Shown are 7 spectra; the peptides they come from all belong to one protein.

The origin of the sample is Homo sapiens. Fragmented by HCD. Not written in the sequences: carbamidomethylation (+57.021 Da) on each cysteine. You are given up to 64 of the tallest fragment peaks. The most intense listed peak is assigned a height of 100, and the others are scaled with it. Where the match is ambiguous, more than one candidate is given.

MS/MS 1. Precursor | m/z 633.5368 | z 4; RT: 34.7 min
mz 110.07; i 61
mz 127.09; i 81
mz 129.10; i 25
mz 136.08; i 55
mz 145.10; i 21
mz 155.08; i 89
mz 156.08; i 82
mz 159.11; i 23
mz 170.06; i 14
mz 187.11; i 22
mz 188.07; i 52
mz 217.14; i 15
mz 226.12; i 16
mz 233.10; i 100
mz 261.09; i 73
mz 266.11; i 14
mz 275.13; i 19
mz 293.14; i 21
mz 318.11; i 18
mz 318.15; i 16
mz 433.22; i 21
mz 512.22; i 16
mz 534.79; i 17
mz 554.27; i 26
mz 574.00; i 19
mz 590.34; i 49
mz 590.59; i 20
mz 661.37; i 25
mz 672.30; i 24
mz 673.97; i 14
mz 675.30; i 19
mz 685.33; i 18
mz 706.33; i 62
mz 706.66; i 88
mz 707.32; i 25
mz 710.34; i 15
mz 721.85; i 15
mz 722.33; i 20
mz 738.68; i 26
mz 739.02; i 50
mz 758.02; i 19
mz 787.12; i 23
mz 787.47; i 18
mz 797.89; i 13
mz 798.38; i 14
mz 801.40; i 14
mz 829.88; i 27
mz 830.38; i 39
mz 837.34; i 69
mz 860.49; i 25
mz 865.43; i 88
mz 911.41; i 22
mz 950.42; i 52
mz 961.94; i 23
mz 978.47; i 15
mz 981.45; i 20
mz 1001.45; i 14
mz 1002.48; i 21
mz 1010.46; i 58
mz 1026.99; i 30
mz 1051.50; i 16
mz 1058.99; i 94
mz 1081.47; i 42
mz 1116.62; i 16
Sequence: MEGPPPTYSEVM[+15.9949]GHHPGASFLHH (confidence 99%)
Assignments:
- 110.07: immonium H
- 127.09: int(GP-CO)
- 136.08: y3+++
- 155.08: int(GP)
- 156.08: y1
- 226.12: int(PGA)
- 233.10: a2
- 261.09: b2
- 275.13: y2-H2O
- 293.14: y2
- 318.11: b3
- 433.22: y8++
- 512.22: b5
- 672.30: y12++
- 673.97: y18+++
- 675.30: int(PPTYSE)
- 706.33: y19+++
- 706.66: y19+++ isotope
- 721.85: y13++
- 738.68: y20+++
- 739.02: y20+++ isotope
- 797.89: y15-CH4SO++
- 798.38: y15-CH4SO++ isotope
- 829.88: y15++
- 830.38: y15++ isotope
- 865.43: y8
- 911.41: y16++
- 961.94: y17++
- 978.47: y18-CH4SO++
- 1001.45: y18-H2O++
- 1002.48: y9
- 1010.46: y18++
- 1026.99: y19-CH4SO++
- 1058.99: y19++

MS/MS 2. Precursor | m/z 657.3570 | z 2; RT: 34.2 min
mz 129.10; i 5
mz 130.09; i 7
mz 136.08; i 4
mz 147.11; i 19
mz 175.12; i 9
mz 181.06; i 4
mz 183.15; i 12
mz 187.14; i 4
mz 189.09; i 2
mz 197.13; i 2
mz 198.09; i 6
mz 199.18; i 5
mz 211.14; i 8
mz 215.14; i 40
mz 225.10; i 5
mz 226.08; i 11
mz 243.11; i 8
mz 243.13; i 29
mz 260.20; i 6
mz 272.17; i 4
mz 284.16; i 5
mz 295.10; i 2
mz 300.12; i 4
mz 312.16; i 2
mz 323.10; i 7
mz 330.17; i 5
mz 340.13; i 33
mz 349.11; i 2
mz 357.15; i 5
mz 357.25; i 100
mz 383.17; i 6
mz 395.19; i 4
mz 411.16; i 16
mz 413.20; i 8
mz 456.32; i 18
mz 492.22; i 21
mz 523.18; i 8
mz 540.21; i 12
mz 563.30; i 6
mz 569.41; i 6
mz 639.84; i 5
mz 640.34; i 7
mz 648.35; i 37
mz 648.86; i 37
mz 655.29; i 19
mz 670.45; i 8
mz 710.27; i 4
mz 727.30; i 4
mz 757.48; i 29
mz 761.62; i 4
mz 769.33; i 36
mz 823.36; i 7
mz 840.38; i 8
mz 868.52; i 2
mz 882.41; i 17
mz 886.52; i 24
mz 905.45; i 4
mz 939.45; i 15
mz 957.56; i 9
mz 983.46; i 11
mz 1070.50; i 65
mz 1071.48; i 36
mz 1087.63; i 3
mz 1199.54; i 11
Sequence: QNNAESTIVPIK (confidence 99%)
Assignments:
- 129.10: y1-H2O
- 130.09: y1-NH3
- 147.11: y1
- 183.15: int(PI-CO)
- 187.14: int(TI-CO)
- 189.09: int(ST)
- 197.13: int(VP)
- 211.14: int(PI)
- 215.14: int(TI)
- 225.10: b2-H2O
- 226.08: b2-NH3
- 243.11: b2
- 260.20: y2
- 340.13: b3-NH3
- 357.15: b3
- 357.25: y3
- 411.16: b4-NH3
- 456.32: y4
- 540.21: b5-NH3
- 569.41: y5
- 648.35: p-H2O++
- 648.86: p-H2O++ isotope
- 670.45: y6
- 727.30: b7-H2O
- 757.48: y7
- 840.38: b8-H2O
- 868.52: y8-H2O
- 886.52: y8
- 939.45: b9-H2O
- 957.56: y9

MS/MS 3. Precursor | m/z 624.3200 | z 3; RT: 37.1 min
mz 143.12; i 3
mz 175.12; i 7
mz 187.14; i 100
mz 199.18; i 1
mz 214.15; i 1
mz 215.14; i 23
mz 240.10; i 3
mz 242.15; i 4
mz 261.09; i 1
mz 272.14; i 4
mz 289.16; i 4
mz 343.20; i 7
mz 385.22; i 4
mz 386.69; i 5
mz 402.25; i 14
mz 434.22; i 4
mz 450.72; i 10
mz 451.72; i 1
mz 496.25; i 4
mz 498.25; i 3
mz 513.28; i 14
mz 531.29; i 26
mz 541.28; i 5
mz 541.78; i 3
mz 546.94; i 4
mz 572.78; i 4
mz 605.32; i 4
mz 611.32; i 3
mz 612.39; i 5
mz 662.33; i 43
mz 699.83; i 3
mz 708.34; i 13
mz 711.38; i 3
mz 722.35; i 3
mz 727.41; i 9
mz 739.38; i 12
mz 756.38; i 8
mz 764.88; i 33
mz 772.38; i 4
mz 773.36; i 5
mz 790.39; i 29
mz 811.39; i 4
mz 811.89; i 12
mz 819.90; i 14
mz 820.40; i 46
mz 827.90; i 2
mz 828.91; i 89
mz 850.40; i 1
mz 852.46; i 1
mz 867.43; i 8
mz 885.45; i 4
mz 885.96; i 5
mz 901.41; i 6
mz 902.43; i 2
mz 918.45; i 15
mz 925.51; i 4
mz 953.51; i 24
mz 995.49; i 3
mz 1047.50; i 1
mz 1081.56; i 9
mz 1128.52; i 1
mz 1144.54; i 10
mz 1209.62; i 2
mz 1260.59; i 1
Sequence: TLQLRDPEQQMELNR (confidence 99%)
Assignments:
- 175.12: y1
- 187.14: a2
- 214.15: int(LQ-CO)
- 215.14: b2
- 242.15: int(LQ)
- 261.09: int(ME)
- 272.14: y2-NH3
- 289.16: y2
- 343.20: b3
- 385.22: y3-NH3
- 386.69: y6-H2O++
- 402.25: y3
- 450.72: y7-H2O++
- 513.28: y4-H2O
- 531.29: y4
- 572.78: y9++
- 605.32: b10++
- 662.33: y5
- 699.83: y11-NH3++
- 708.34: y11++
- 727.41: b6
- 764.88: y12++
- 772.38: y6-H2O
- 773.36: y6-NH3
- 790.39: y6
- 819.90: y13-H2O++
- 820.40: y13-NH3++
- 828.91: y13++
- 885.45: y14++
- 885.96: y14++ isotope
- 901.41: y7-NH3
- 918.45: y7
- 925.51: a8
- 953.51: b8
- 1081.56: b9
- 1144.54: y9
- 1209.62: b10

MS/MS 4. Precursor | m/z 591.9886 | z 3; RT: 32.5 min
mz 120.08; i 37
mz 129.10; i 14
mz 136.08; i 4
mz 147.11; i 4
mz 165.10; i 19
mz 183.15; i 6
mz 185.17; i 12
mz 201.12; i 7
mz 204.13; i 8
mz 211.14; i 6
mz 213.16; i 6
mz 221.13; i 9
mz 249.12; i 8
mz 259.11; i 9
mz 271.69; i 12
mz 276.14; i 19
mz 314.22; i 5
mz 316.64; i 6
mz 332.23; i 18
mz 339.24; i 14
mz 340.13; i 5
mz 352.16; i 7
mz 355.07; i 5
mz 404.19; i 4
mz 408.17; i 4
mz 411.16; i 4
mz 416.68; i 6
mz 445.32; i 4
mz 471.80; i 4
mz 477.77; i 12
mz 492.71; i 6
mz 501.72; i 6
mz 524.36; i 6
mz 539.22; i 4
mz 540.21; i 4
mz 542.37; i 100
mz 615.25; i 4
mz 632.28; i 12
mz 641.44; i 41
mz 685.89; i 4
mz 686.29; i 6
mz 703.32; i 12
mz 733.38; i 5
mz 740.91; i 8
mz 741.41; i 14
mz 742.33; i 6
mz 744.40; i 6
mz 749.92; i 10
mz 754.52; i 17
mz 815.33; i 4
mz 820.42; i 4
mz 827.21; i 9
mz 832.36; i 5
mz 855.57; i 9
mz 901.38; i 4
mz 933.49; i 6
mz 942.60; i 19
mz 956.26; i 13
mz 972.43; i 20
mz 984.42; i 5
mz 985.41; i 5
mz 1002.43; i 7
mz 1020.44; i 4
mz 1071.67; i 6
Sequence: FQQNNAESTIVPIKGK (confidence 99%)
Assignments:
- 120.08: immonium F
- 129.10: y1-H2O
- 147.11: y1
- 183.15: int(PI-CO)
- 185.17: int(IV-CO)
- 204.13: y2
- 211.14: int(PI)
- 213.16: int(IV)
- 259.11: b2-NH3
- 271.69: y5++
- 276.14: b2
- 314.22: y3-H2O
- 332.23: y3
- 339.24: int(PIK)
- 404.19: b3
- 445.32: y4
- 471.80: y9++
- 542.37: y5
- 615.25: b5-NH3
- 632.28: b5
- 641.44: y6
- 685.89: y13++
- 686.29: b6-NH3
- 703.32: b6
- 740.91: y14-H2O++
- 741.41: y14-NH3++
- 749.92: y14++
- 754.52: y7
- 815.33: b7-NH3
- 832.36: b7
- 855.57: y8
- 901.38: b8-H2O
- 942.60: y9
- 1002.43: b9-H2O
- 1020.44: b9

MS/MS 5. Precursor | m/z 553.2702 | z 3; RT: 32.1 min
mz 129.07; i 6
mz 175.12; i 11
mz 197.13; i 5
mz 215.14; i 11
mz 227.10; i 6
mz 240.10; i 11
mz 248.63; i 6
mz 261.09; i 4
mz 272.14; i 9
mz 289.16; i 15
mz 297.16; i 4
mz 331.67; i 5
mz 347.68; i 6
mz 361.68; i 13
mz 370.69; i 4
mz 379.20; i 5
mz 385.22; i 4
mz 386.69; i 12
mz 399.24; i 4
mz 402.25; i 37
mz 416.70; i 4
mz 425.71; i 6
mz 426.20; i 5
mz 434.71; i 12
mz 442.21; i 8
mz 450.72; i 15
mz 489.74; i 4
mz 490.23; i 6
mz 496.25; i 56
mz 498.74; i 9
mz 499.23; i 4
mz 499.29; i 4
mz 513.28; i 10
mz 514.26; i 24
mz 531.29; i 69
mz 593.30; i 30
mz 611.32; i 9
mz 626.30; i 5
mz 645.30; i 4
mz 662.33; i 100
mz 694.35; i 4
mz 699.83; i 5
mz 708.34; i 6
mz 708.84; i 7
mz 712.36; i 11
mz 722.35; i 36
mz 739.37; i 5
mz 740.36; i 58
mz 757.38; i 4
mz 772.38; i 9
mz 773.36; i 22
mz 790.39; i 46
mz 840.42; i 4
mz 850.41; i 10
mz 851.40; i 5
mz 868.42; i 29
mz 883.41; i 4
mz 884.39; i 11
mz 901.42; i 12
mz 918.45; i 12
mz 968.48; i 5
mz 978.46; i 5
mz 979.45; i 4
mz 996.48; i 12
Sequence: Q[+0.9840]LRDPEQQMELNR (confidence 99%)
Assignments:
- 175.12: y1
- 215.14: a2
- 227.10: int(PE)
- 248.63: b4-H2O++
- 261.09: int(ME)
- 272.14: y2-NH3
- 289.16: y2
- 297.16: b5-H2O++
- 331.67: y5++
- 361.68: b6-H2O++
- 370.69: b6++
- 385.22: y3-NH3
- 386.69: y6-H2O++
- 399.24: b3
- 402.25: y3
- 425.71: b7-H2O++
- 426.20: b7-NH3++
- 434.71: b7++
- 450.72: y7-H2O++
- 489.74: b8-H2O++
- 490.23: b8-NH3++
- 496.25: b4-H2O
- 498.74: b8++
- 513.28: y4-H2O
- 514.26: b4
- 531.29: y4
- 593.30: b5-H2O
- 611.32: b5
- 645.30: y5-NH3
- 662.33: y5
- 699.83: y11-NH3++
- 708.34: y11++
- 708.84: y11++ isotope
- 712.36: a6
- 722.35: b6-H2O
- 740.36: b6
- 772.38: y6-H2O
- 773.36: y6-NH3
- 790.39: y6
- 840.42: a7
- 850.41: b7-H2O
- 868.42: b7
- 901.42: y7-NH3
- 918.45: y7
- 968.48: a8
- 978.46: b8-H2O
- 979.45: b8-NH3
- 996.48: b8

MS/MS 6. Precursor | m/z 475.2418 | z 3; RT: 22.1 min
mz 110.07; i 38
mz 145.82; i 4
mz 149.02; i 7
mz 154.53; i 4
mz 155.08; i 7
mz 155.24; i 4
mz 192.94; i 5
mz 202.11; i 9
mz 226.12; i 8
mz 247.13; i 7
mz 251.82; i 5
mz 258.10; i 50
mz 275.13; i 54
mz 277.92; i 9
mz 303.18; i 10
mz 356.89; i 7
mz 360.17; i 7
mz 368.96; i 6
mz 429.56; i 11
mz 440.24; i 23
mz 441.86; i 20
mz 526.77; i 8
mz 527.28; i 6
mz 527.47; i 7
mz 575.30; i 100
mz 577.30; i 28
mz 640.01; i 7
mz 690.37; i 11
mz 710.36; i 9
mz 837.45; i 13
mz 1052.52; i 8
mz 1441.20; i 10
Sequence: HHPGASFLHHQR (confidence 99%)
Assignments:
- 110.07: immonium H
- 155.08: int(PG)
- 226.12: int(PGA)
- 247.13: a2
- 275.13: b2
- 303.18: y2
- 429.56: y11+++
- 440.24: y3
- 526.77: y9++
- 575.30: y10++
- 577.30: y4
- 690.37: y5
- 837.45: y6

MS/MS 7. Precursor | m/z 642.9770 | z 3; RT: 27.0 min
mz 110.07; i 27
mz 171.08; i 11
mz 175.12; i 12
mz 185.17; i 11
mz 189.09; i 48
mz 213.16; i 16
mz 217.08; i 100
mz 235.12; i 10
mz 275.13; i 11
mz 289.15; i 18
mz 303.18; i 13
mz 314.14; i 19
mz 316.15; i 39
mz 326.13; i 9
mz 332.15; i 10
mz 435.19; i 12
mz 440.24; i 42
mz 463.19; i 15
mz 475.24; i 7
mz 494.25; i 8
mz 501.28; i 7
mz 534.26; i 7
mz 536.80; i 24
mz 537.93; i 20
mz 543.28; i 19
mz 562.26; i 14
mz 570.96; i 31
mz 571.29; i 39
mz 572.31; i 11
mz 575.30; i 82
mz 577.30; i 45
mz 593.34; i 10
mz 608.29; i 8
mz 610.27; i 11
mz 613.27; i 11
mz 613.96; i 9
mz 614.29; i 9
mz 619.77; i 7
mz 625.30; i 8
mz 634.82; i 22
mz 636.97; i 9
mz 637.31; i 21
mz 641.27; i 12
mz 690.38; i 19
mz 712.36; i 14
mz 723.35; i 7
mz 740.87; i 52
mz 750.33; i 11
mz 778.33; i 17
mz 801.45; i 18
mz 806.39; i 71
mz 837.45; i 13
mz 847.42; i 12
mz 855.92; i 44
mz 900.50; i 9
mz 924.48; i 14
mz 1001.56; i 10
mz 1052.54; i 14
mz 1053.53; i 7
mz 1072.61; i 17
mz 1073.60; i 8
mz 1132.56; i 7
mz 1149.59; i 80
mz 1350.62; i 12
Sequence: SEVMGHHPGASFLHHQR (confidence 99%)
Assignments:
- 110.07: immonium H
- 175.12: y1
- 189.09: a2
- 217.08: b2
- 235.12: int(HP)
- 275.13: int(HH)
- 289.15: y4++
- 303.18: y2
- 316.15: b3
- 326.13: int(MGH)
- 332.15: int(GHH)
- 440.24: y3
- 463.19: int(MGHH)
- 537.93: y14+++
- 570.96: y15+++
- 571.29: y15+++ isotope
- 575.30: y10++
- 577.30: y4
- 610.27: b12-H2O++
- 613.27: a6
- 634.82: y11-H2O++
- 636.97: p-H2O+++
- 637.31: p-NH3+++
- 641.27: b6
- 690.38: y5
- 712.36: y12++
- 740.87: y13++
- 750.33: a7
- 778.33: b7
- 806.39: y14++
- 837.45: y6
- 855.92: y15++
- 924.48: y7
- 1052.54: y9
- 1132.56: y10-NH3
- 1149.59: y10
- 1350.62: b13

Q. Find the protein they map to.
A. Low-density lipoprotein receptor class A domain-containing protein 4 (LDLRAD4, O15165).

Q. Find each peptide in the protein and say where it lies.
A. TLQLRDPEQQMELNR (188-202), QLRDPEQQMELNR (190-202), MEGPPPTYSEVMGHHPGASFLHH (248-270), SEVMGHHPGASFLHHQR (256-272), HHPGASFLHHQR (261-272), FQQNNAESTIVPIKGK (283-298), QNNAESTIVPIK (285-296).

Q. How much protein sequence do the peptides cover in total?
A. Coverage by residue: 56 of 306 (18%).